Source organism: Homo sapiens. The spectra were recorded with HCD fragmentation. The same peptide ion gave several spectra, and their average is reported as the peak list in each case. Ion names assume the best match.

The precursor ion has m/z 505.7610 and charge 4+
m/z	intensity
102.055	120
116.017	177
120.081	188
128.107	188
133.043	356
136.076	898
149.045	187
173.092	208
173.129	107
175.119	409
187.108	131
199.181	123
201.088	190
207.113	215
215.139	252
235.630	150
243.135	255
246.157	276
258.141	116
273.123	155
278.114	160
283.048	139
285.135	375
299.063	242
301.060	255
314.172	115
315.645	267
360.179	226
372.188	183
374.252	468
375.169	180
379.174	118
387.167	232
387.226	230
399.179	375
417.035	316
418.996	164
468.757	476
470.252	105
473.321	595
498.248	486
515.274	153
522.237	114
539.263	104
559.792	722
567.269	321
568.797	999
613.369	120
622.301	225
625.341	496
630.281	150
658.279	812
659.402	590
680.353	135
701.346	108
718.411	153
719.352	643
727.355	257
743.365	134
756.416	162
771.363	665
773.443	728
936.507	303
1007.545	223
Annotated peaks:
175.119 → y1
246.157 → y2
374.252 → y3
473.321 → y4
659.402 → y5
773.443 → y6
387.226 → y6^2+
936.507 → y7
468.757 → y7^2+
1007.545 → y8
568.797 → y9^2+
625.341 → y10^2+
285.135 → b2
399.179 → b3
498.248 → b4
658.279 → b5
771.363 → b6
756.416 → y6-NH3
559.792 → y9-H2O^2+
470.252 → a4
630.281 → a5
743.365 → a6
173.092 → internal-EA-CO
201.088 → internal-EA
215.139 → internal-LE-CO
243.135 → internal-LE
278.114 → internal-YN
314.172 → internal-LEA
102.055 → Imm-E
120.081 → Imm-F
133.043 → Imm-C(cam)
136.076 → Imm-Y
Proposed peptide: FHNVC(+57.02)LLEAYNWVKAR
Probability: 99%
Lower-ranked matches: -
Mods: carbamidomethylation on C5
Elemental formula: C93H138N26O23S
Protein match: Dual specificity protein phosphatase 14 (DUSP14, O95147)
Location: 129-144
Organism: Homo sapiens
Order taken from the database: F1-H2